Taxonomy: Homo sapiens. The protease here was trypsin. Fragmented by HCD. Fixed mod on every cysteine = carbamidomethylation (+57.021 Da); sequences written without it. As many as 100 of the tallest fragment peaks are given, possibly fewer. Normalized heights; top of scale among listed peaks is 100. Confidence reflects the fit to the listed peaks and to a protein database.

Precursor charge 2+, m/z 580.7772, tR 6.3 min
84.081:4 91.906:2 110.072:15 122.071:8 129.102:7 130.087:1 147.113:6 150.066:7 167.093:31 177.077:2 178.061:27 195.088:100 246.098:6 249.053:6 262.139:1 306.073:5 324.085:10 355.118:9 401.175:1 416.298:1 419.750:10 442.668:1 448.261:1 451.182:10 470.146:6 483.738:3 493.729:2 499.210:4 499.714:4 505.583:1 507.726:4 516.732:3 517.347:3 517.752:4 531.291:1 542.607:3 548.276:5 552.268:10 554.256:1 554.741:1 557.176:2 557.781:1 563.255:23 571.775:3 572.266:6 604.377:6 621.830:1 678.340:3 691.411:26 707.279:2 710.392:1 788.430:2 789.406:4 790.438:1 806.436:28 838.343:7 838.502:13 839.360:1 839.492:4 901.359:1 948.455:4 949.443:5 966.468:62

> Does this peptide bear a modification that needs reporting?
No, none to report.

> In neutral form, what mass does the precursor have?
Neutral mass: 1159.540 Da; formula: (m/z − 1.00728) × 2.

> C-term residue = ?
K = lysine.

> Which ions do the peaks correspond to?
147.113 y1 | 416.298 y3 | 517.347 y4 | 604.377 y5 | 691.411 y6 | 806.436 y7 | 966.468 y8 | 483.738 y8^2 | 552.268 y9^2 | 195.088 b2 | 355.118 b3 | 470.146 b4 | 557.176 b5 | 901.359 b8 | 451.182 b8^2 | 507.726 b9^2 | 129.102 y1-18 | 130.087 y1-17 | 788.430 y7-18 | 789.406 y7-17 | 948.455 y8-18 | 949.443 y8-17 | 177.077 b2-18 | 442.668 b8-17^2 | 499.210 b9-17^2 | 167.093 a2 | 571.775 precursor-18^2 | 572.266 precursor-17^2 | 84.081 imm K-17 | 110.072 imm H | 499.714 b9-17^2 iso1

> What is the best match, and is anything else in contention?
GHCDSSTRIK [99%]

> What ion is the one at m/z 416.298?
Assignment for m/z 416.298: y3, i.e. the last 3 residues (RIK), charge 1+.